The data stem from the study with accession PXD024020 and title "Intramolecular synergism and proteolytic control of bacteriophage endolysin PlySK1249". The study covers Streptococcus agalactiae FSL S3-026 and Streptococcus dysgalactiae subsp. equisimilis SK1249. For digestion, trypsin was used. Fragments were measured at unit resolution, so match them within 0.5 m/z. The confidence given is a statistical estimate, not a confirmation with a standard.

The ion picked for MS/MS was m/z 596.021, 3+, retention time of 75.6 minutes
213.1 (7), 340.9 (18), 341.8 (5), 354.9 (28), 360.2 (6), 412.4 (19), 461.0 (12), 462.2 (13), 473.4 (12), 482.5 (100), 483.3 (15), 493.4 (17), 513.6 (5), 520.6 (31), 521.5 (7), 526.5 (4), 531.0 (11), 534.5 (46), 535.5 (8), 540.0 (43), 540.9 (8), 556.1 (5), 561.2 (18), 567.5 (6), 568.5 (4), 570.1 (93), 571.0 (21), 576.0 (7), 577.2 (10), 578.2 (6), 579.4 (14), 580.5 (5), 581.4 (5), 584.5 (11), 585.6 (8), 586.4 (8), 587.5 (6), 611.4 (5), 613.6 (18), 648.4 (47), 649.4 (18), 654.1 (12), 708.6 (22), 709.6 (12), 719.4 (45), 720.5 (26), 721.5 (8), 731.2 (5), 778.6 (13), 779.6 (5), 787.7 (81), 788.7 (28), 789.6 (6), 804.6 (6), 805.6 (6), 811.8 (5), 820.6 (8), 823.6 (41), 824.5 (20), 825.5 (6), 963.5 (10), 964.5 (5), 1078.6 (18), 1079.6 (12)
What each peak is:
462.2,y4+
648.4,y6+ +SV
719.4,y7+ +A
360.2,y7++
963.5,y9+ +PF
482.5,y9++
1078.6,y10+ +D
540.0,y10++
731.2,y13++ +RIL
787.7,y14++ +I
213.1,b2+ +LV
708.6,b6+
354.9,b6++
823.6,b7+ +D
412.4,b7++
461.0,b8++ +P
534.5,b9++ +F
570.1,b10++ +A
613.6,b11++ +S
820.6,b15++
473.4,y9-H2O++
531.0,y10-H2O++
778.6,y14-H2O++
654.1,b12-H2O++
649.4,y6+ 13C
709.6,b6+ 13C
824.5,b7+ 13C
964.5,y9+ 13C
1079.6,y10+ 13C
Top hit: LVIRILDPFASVDSIK
Certainty: 0.99
Modified residues: none
Molecular formula: C83H140N20O23
Calculated monoisotopic mass: 1785.0400 Da
Stretches of unproven order: L1-V2, R4-L6, D13-I15